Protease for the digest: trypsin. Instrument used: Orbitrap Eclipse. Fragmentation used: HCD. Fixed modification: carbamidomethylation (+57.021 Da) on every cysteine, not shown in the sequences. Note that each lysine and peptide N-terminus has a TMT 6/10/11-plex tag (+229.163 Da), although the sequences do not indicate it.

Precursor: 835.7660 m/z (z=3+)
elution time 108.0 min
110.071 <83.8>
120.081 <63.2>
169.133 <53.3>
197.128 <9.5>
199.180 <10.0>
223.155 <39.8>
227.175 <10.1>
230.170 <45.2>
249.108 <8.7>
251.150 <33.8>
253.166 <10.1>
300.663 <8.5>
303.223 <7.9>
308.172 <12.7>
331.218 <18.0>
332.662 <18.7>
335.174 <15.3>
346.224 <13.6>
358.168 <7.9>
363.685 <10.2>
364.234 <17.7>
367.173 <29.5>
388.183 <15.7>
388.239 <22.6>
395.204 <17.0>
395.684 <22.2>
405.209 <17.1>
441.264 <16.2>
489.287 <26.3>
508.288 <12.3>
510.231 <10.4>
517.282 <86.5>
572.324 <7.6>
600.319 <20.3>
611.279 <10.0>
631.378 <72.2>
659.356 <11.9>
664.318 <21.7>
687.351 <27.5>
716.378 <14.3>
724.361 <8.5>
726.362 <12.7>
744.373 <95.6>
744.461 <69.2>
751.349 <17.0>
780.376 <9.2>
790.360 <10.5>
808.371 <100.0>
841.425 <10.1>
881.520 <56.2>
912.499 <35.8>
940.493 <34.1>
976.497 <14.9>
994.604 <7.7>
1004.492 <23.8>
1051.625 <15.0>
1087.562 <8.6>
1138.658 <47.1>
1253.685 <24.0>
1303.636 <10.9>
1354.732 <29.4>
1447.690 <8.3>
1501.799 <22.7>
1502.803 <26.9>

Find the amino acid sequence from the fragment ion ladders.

In neutral form, the 3+ precursor at m/z 835.7660 has a mass of 2504.276 Da.

Here is the y series, read from the C-terminus and starting from water plus a proton (19.018):
y2 249.108: +230.090 = a gap, perhaps E + T, or M + V
y3 405.209: +156.101 = R
y5 631.378: +226.169 = a gap consistent with L/I + L/I
y6 744.461: +113.083 = L/I
y7 881.520: +137.059 = H
y8 994.604: +113.084 = L/I
y9 1051.625: +57.021 = G
y10 1138.658: +87.033 = S
y11 1253.685: +115.027 = D
y12 1354.732: +101.047 = T
y13 1501.799: +147.067 = F
The whole peptide (MH+) lies 1003.48 above the last y ion, matching a gap (residues unknown)

b ions, from the N-terminus, starting at a proton (1.007):
b1 331.218: +330.211 = T with the terminal +229.16
b2 388.239: +57.021 = G
b3 517.282: +129.043 = E
b4 664.318: +147.036 = M(+15.99)
b5 751.349: +87.031 = S
b6 808.371: +57.022 = G
b8 1004.492: +196.121 = a gap, perhaps P + V

Combined: TGEM(ox)SG<196.121>FTDSGLHL<226.169>R<230.090>. These steps give only the mass of each gap. Mass does not tell L from I, so L stands for either.

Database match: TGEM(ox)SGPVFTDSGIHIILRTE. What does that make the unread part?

PV weighs 196.121, for the gap of 196.121.
IL weighs 226.168, for the gap of 226.169.
TE weighs 230.090, for the gap of 230.090.
Total: 2504.278 Da calculated, 2504.276 Da from the precursor.

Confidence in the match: 99%
Annotation: y2+ at 249.108 | y3+ at 405.209 | y5+ at 631.378 | y6+ at 744.461 | y7+ at 881.520 | y7++ at 441.264 | y8+ at 994.604 | y9+ at 1051.625 | y10+ at 1138.658 | y11+ at 1253.685 | y12+ at 1354.732 | y13+ at 1501.799 | b1+ at 331.218 | b2+ at 388.239 | b3+ at 517.282 | b4+ at 664.318 | b5+ at 751.349 | b6+ at 808.371 | b8+ at 1004.492 | y3-NH3+ at 388.183 | b4-CH4SO+ at 600.319 | b5-CH4SO+ at 687.351 | b6-CH4SO+ at 744.373 | b6-H2O+ at 790.360 | b7-CH4SO+ at 841.425 | b8-CH4SO+ at 940.493 | b9-CH4SO+ at 1087.562 | b11-CH4SO+ at 1303.636 | b13-CH4SO+ at 1447.690 | a1+ at 303.223 | a3+ at 489.287 | a6+ at 780.376 | a8+ at 976.497 | int. PV-CO at 169.133 | int. PV at 197.128 | int. II-CO at 199.180 | int. IH-CO at 223.155 | int. II at 227.175 | int. IH at 251.150 | int. GIH at 308.172 | int. IHI at 364.234 | int. SGIH at 395.204 | immonium H at 110.071 | immonium F at 120.081 | whole tag at 230.170 | y13+ 13C at 1502.803